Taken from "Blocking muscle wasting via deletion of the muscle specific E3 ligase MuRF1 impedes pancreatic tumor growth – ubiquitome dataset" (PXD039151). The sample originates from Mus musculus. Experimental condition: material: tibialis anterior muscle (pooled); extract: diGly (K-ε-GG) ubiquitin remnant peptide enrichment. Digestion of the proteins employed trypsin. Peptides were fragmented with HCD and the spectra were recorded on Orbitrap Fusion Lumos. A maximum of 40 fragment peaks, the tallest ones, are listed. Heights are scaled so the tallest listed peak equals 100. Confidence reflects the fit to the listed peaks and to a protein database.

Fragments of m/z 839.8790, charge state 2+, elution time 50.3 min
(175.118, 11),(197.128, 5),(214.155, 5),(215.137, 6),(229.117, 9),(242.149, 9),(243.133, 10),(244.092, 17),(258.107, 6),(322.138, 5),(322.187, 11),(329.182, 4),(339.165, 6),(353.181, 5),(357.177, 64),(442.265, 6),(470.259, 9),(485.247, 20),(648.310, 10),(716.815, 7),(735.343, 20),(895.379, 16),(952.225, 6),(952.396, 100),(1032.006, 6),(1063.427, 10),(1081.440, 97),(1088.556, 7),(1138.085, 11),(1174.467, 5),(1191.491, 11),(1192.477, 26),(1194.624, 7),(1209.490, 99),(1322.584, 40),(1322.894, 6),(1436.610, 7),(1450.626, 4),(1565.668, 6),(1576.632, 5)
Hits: unassigned
Neutral mass: 1677.743 Da